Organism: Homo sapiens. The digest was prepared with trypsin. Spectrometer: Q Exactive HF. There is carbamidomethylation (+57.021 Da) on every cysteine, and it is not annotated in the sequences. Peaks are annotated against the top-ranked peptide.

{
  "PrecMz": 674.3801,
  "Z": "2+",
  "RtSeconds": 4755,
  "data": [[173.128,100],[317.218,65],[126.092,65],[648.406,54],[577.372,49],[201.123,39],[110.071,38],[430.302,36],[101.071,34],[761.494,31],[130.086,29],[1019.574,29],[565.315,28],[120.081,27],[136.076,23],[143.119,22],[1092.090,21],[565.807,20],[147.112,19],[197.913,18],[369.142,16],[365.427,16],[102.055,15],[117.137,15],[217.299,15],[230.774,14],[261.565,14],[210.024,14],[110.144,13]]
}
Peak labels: {"y1 +K": 147.112, "y2 +K(ac)": 317.218, "y3 +L": 430.302, "y4 +F": 577.372, "y5 +A": 648.406, "y6 +I": 761.494, "y8 +EE": 1019.574, "b2 +SL": 201.123, "y1-NH3": 130.086, "y9-H2O++": 565.315, "y9-NH3++": 565.807, "a2": 173.128, "Imm-Q": 101.071, "Imm-E": 102.055, "Imm-F": 120.081, "Imm-K(ac)-NH3": 126.092, "Imm-K(ac)": 143.119}
Proposed peptide: SLQEEIAFLK(ac)K [99%]
Precursor error: +0.8 ppm | Intensity explained: 75% | Backbone bonds with an ion: 8 of 10 | From protein: Vimentin (VIM, P08670) | Protein positions: 226-236 | Protein's organism: Homo sapiens | Neutral mass: 1346.746 Da | Specificity: one end was not made by the enzyme | Stretches of unproven order: S1-L2